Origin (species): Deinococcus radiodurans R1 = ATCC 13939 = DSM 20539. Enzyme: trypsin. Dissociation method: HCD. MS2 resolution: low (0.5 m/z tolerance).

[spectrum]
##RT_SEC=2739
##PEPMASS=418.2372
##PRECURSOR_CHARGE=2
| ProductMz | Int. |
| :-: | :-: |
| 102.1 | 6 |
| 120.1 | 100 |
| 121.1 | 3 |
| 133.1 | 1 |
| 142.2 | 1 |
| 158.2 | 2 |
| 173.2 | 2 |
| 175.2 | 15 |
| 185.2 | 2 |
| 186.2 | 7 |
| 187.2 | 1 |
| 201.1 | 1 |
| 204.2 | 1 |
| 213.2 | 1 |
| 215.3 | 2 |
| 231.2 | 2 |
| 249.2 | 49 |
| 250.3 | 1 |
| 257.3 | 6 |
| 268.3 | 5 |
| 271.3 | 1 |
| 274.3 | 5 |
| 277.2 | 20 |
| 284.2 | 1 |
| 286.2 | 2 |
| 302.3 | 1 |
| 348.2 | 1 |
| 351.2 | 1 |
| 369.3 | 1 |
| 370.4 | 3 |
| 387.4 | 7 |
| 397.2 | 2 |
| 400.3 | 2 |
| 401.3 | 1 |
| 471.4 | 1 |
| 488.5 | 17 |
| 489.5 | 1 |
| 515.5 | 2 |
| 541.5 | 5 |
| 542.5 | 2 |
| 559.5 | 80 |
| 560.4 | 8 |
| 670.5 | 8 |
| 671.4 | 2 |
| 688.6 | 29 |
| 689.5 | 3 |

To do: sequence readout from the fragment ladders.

Precursor m/z = 418.2372, charge = 2+, neutral mass = 834.460 Da.

The y series is read from the C-terminus and starts from water plus a proton (19.018):
y1 175.2: +156.2 = R
y2 274.3: +99.1 = V
y3 387.4: +113.1 = L/I
y4 488.5: +101.1 = T
y5 559.5: +71.0 = A
y6 688.6: +129.1 = E
What remains between the final y ion and the whole peptide (MH+)? 146.9 = F

Match = FEATLVR, mass (calc.) = 834.460 Da. The mass differences alone cannot distinguish L from I.

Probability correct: 99%
Explained peaks:
mz,ion
175.2,y1
274.3,y2
387.4,y3
488.5,y4
559.5,y5
688.6,y6
277.2,b2
158.2,y1-NH3
257.3,y2-NH3
370.4,y3-NH3
541.5,y5-H2O
670.5,y6-H2O
249.2,a2
489.5,y4 iso1
560.4,y5 iso1
689.5,y6 iso1